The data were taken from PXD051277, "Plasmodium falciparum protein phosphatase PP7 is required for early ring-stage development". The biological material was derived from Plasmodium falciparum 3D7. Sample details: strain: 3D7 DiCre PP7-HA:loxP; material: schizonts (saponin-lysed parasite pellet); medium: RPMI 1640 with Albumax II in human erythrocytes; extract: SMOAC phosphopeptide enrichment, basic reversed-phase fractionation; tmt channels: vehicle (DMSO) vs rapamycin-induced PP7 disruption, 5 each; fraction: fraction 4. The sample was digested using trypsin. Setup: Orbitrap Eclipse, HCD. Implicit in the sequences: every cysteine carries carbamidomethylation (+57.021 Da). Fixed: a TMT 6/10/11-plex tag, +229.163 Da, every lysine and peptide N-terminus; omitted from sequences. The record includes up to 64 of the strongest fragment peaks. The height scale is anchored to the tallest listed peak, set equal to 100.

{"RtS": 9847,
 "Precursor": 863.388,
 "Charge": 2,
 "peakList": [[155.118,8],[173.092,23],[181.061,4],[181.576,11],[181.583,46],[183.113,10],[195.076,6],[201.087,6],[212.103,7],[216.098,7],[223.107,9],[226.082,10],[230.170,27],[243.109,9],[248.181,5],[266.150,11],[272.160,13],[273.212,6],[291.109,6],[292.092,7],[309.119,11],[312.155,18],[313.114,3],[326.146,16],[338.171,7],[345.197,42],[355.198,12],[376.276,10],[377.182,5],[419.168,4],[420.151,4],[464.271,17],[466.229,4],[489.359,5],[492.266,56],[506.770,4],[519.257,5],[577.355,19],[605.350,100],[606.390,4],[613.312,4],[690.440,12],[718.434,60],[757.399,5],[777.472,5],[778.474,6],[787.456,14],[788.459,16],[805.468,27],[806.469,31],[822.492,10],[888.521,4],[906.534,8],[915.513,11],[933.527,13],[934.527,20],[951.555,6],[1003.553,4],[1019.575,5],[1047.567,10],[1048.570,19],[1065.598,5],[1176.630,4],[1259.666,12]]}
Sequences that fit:
#1 DFLLSQNQT[+79.9663]VT[+79.9663]A: 0.99
PTMs: phosphorylation on T9 and phosphorylation on T11; Matched intensity: 53%; Bonds covered: 7 of 11; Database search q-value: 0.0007; Protein: Small ribosomal subunit protein eS12 (RPS12, O97249); Organism: Plasmodium falciparum; Order not fixed by the main ion series: Q8-A12
Interpreted peaks:
mz,ion
173.092,y2-H3PO4
216.098,int. SQ
230.170,whole tag
243.109,int. QN
272.160,y3-H3PO4
345.197,b1
464.271,a2
492.266,b2
577.355,a3
605.350,b3
690.440,a4
718.434,b4
777.472,a5
787.456,b5-H2O
805.468,b5
915.513,b6-H2O
933.527,b6
1019.575,a7
1047.567,b7